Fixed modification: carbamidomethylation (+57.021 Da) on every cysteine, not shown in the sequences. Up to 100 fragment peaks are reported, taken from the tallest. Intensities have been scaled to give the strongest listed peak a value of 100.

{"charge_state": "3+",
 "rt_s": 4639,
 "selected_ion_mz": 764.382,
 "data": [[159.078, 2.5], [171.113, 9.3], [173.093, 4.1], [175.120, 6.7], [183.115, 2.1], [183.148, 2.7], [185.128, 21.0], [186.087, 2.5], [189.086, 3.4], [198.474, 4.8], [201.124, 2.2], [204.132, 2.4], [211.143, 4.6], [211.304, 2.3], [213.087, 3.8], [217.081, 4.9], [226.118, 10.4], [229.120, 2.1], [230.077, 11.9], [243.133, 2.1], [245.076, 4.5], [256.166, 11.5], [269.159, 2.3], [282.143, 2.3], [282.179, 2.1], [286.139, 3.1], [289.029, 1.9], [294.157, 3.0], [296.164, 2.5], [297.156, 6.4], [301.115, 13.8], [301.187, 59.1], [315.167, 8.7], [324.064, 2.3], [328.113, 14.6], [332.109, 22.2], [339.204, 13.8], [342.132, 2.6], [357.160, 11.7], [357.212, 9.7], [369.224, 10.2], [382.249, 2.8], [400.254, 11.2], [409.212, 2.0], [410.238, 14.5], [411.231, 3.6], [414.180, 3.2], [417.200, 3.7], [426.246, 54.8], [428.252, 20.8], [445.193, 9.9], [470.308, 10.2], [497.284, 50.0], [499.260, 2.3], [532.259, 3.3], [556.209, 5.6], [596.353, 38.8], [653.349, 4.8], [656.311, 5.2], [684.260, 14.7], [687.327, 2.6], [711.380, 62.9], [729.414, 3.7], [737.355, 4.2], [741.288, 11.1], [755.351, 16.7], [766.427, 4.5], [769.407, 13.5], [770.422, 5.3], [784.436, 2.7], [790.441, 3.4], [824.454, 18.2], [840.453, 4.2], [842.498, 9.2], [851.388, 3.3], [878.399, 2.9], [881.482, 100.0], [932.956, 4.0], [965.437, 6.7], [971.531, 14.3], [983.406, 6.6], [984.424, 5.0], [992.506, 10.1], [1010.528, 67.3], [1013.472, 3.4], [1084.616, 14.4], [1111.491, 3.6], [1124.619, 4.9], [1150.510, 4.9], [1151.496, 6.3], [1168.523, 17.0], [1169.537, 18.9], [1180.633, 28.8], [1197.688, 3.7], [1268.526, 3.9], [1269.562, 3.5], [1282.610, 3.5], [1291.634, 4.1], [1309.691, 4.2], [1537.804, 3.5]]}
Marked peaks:
mz,ion
369.224,y3 +PRP
426.246,y4 +G
497.284,y5 +A
596.353,y6 +V
711.380,y7 +D
824.454,y8 +L
881.482,y9 +G
1010.528,y10 +E
1180.633,y12 +GL
185.128,b2 +LA
256.166,b3 +A
357.212,b4 +T
428.252,b5 +A
755.351,b8 +PDD
1168.523,b12
409.212,y4-NH3
992.506,y10-H2O
339.204,b4-H2O
410.238,b5-H2O
737.355,b8-H2O
965.437,b10-H2O
1150.510,b12-H2O
1151.496,b12-NH3
400.254,a5
171.113,int(GL)
173.093,int(AT)
186.087,int(QG)
201.124,int(LD-CO)
213.087,int(PD)
226.118,int(AGP)
229.120,int(LD)
243.133,int(LE)
286.139,int(GLD)
315.167,int(AATA)
328.113,int(PDD)
357.160,int(PMQ)
414.180,int(PMQG)
556.209,int(PDDPM)
656.311,int(PMQGLE)
684.260,int(PDDPMQ)
Sequence: LAATAPDDPMQGLEGLDVAGPRP (confidence 99%)
Chemical formula: C98H159N27O34S
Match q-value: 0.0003
Protein's organism: Sordaria macrospora
Neutral mass: 2290.124 Da

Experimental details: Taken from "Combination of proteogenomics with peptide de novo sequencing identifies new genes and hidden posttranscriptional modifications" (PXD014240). The sample is from Sordaria macrospora. Recorded for this sample: strain: R19027 (wild type); genotype: wild type; genome: PRJNA391581; material: mycelium; time: 7 days; medium: BMM liquid medium; method: trypsin digestion, pH 8. Digestion protease: trypsin.